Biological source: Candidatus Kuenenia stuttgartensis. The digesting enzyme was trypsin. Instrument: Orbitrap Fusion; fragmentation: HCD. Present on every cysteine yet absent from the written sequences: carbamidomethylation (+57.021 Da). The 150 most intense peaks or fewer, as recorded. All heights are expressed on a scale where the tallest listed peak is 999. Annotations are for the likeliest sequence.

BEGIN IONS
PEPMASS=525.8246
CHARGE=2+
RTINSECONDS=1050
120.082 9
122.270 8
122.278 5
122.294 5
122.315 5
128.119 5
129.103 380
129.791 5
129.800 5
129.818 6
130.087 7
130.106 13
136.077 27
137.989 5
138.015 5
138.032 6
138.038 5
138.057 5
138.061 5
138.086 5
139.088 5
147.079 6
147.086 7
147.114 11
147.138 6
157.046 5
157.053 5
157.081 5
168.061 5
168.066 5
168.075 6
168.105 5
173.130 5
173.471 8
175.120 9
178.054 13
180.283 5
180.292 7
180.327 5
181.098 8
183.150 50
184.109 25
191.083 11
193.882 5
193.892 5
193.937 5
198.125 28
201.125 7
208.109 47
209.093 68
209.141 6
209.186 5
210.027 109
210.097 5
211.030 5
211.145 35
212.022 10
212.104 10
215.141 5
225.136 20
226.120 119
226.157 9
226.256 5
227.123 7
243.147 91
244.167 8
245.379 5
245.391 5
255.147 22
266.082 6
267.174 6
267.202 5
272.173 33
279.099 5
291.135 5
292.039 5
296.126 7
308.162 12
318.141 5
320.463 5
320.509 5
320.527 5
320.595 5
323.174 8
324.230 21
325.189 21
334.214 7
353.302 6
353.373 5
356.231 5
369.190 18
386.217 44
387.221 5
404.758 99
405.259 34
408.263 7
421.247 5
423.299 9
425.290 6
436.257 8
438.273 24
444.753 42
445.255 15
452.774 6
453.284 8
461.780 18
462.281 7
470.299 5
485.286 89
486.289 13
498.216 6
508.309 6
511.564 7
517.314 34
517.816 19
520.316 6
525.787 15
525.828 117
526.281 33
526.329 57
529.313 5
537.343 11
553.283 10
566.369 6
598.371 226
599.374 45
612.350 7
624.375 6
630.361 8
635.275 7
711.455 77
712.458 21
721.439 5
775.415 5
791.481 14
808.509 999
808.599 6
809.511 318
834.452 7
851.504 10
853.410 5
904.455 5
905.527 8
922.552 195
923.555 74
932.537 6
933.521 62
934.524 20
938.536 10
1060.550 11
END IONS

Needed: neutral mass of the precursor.
By the relation M = (m/z − 1.00728) × 2, M is 1049.635 Da.

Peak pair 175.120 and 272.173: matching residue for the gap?
The gap is 97.053, which matches proline (P), residue mass 97.053.

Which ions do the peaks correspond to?
mz,ion
175.12,y1
183.15,int(PI-CO)
184.11,int(NP-CO)
211.15,int(PI)
212.10,int(NP)
225.14,b2-H2O
226.12,b2-NH3
227.12,b2-NH3 isotope
243.15,b2
255.15,y2-NH3
272.17,y2
323.17,b3-NH3
324.23,int(PIL)
325.19,int(NPI)
356.23,y6++
369.19,y3-NH3
386.22,y3
387.22,y3 isotope
404.76,y7++
405.26,y7++ isotope
423.30,int(PILV)
425.29,a4
436.26,b4-NH3
438.27,int(NPIL)
453.28,b4
461.78,y8++
462.28,y8++ isotope
485.29,y4
486.29,y4 isotope
517.31,p-NH3++
517.82,p-NH3++ isotope
525.83,p++
526.33,p++ isotope
537.34,int(PILVN)
566.37,b5
598.37,y5
599.37,y5 isotope
711.46,y6
712.46,y6 isotope
791.48,y7-NH3
808.51,y7
809.51,y7 isotope
905.53,y8-NH3
922.55,y8
923.56,y8 isotope

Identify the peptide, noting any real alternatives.
1. KNPILVNPR - high

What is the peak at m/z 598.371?
Assignment for m/z 598.371: y5, i.e. the last 5 residues (LVNPR), charge 1+.

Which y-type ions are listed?
y1, y2, y3, y4, y5, y6, y7 and y8.

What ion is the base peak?
m/z 808.509 corresponds to y7, i.e. the last 7 residues (PILVNPR), charge 1+.

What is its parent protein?
Hypothetical (Tetraheme) protein (KSMBR1_1463, Q1PZE9, Kuenenia stuttgartiensis), residues 462 to 470 (not unique: other genes encoding it, 1).